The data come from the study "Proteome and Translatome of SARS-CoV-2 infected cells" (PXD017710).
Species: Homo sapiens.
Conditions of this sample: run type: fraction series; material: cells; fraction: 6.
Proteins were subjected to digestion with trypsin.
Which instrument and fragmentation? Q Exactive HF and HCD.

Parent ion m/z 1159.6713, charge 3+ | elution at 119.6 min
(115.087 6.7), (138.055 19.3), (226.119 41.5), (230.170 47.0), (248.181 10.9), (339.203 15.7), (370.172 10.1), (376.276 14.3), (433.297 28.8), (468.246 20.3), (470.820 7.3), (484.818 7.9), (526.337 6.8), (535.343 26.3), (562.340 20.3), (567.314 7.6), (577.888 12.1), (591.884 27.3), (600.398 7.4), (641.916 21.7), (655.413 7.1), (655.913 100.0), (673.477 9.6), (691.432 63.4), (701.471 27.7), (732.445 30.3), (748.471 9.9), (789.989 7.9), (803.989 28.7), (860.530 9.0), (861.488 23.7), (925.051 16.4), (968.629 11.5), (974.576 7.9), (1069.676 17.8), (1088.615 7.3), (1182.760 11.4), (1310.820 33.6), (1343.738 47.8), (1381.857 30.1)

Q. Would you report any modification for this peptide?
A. Yes, this peptide has a TMT 6/10/11-plex tag on the N-terminus, a TMT 6/10/11-plex tag on K3 and a TMT 6/10/11-plex tag on K28.

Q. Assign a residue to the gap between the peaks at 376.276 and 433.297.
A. Observed difference: 57.021. Matching residue: glycine (G). Residue mass: 57.021.

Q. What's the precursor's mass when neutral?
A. Applying (m/z − 1.00728) × 3 yields 3475.992 Da.

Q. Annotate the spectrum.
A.
376.276  y1
433.297  y2
562.340  y3
732.445  y5
861.488  y6
974.576  y7
1088.615  y8
1343.738  y11
701.471  b3
968.629  b6
484.818  b6++
1069.676  b7
535.343  b7++
1182.760  b8
591.884  b8++
1310.820  b9
655.913  b9++
1381.857  b10
691.432  b10++
803.989  b12++
860.530  b13++
925.051  b14++
526.337  b7-H2O++
673.477  a3
226.119  int. PQ
339.203  int. PQL
370.172  int. PSAN
468.246  int. PQLE
567.314  int. PQLEV
230.170  intact tag

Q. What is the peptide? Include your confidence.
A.
  [TMT6plex]-GGK[TMT6plex]PGLTIQAPQLEVSVPSANIEGLEGK[TMT6plex] [99%]

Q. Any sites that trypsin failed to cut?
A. No missed cleavages.

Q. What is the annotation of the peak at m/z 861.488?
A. Ion: y6. m/z: 861.488. Corresponds to the last 6 residues (EGLEGK), charge 1+.

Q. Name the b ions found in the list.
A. b3, b6, b7, b8, b9, b10, b12, b13 and b14.